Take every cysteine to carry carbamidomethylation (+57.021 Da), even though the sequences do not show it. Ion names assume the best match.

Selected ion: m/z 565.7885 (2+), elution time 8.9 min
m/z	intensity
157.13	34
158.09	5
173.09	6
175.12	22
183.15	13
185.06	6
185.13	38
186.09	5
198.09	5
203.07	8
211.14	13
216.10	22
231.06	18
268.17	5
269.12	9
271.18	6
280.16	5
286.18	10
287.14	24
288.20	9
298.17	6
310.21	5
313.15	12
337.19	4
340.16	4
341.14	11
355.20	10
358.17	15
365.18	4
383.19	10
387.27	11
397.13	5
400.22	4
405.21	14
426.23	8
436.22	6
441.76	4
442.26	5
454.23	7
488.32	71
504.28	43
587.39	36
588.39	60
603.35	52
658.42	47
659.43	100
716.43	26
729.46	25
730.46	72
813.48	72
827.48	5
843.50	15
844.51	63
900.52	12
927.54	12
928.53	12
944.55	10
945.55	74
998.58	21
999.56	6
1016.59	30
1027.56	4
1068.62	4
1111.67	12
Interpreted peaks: {"175.12": "y1", "405.21": "y3", "504.28": "y4", "603.35": "y5", "716.43": "y6", "813.48": "y7", "900.52": "y8", "231.06": "b2", "158.09": "y1-NH3", "287.14": "y2-NH3", "441.76": "y8-H2O²⁺", "397.13": "b4-H2O", "203.07": "a2", "280.16": "internal-SPL-H2O", "298.17": "internal-SPL", "310.21": "internal-PLV", "442.26": "y8-H2O²⁺+i"}
Best candidate: DDSPLVVTER
How sure: very strong, 99%
Modified residues: none
Chemical formula: C47H79N13O19
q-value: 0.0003

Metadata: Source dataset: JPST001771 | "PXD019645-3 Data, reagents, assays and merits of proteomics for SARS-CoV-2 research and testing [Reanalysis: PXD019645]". Experimental condition: material: cells. Protease: trypsin. For these measurements the instrument was Orbitrap Fusion Lumos.